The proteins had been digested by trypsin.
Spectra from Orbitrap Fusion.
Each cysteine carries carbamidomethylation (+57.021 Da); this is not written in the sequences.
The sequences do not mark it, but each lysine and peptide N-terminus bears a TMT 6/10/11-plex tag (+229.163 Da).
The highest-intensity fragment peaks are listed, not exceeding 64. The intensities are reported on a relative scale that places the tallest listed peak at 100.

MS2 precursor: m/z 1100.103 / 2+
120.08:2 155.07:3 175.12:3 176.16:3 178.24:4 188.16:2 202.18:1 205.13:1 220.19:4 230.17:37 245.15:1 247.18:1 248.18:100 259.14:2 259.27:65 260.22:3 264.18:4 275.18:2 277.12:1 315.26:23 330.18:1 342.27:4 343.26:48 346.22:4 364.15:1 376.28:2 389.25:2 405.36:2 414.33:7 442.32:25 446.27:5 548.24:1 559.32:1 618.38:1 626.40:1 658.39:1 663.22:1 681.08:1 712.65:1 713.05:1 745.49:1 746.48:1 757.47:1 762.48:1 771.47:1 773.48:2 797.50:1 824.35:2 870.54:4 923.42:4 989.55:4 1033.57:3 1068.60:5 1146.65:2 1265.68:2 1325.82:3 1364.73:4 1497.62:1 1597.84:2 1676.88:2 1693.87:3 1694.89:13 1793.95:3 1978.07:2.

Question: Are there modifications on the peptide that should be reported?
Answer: Yes - oxidation on M14.

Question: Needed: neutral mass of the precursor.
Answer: 2198.191 Da, calculated as (m/z − 1.00728) × 2.

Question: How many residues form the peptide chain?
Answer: 17 residues in total.

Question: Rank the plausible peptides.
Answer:
* IVPSFSEFEVLVSM(+15.99)LTR [near certain]

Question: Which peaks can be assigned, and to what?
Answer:
ion	m/z
y1	175.12
y3	389.25
b1	343.26
b2	442.32
b4	626.40
b5	773.48
b7	989.55
b10	1364.73
y2-NH3	259.14
y5-CH4SO	559.32
y6-CH4SO	658.39
y7-CH4SO	771.47
y8-CH4SO	870.54
y10-CH4SO	1146.65
a1	315.26
a2	414.33
internal FSE	364.15
internal PSFSE	548.24
Imm-F	120.08
whole tag	230.17

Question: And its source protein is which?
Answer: Lactate utilization protein B (lutB, O07021), residues 245 to 261.

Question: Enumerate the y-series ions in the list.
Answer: y1 and y3.

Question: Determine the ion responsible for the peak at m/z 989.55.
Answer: The ion b7 accounts for m/z 989.55: the first 7 residues (IVPSFSE), charge 1+.

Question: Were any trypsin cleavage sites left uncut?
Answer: Missed cleavages: none.